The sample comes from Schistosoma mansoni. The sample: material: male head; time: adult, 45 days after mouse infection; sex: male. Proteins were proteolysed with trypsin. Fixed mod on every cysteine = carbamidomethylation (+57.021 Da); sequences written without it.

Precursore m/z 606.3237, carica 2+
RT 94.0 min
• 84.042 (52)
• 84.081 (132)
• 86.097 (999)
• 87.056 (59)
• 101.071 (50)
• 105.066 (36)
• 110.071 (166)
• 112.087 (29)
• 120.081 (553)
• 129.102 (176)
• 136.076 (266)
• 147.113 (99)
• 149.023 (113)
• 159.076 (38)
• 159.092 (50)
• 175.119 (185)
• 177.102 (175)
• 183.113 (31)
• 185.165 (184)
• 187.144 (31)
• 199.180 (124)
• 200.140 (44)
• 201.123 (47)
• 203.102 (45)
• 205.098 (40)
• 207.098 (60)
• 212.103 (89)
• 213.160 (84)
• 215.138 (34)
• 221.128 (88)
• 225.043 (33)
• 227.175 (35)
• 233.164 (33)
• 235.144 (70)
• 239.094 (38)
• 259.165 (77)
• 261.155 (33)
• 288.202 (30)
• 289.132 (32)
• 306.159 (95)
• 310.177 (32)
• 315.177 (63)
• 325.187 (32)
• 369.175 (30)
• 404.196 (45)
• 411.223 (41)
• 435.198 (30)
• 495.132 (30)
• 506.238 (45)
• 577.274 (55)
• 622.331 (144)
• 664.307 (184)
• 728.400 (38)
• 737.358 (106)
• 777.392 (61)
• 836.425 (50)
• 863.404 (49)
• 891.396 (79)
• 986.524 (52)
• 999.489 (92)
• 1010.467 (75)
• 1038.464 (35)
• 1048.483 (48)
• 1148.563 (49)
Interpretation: LVYVDGLNYR (confidence 99%)
Modifications: none
Molecular formula: C56H86N14O16
Monoisotopic mass: 1210.6346 Da
Mass error: -1.5 ppm
Matched intensity: 37%
Observed mass: 1210.633 Da
Matched peaks:
| m/z | ion |
|---|---|
| 86.097 | Imm-L/I |
| 136.076 | Imm-Y |
| 175.119 | y1 |
| 185.165 | a2 |
| 622.331 | y5 |
| 737.358 | y6 |
| 999.489 | y8 |
| 213.160 | b2 |
| 87.056 | Imm-N |
| 836.425 | y7 |
| 435.198 | y3-NH3 |
| 112.087 | Imm-R-NH3 |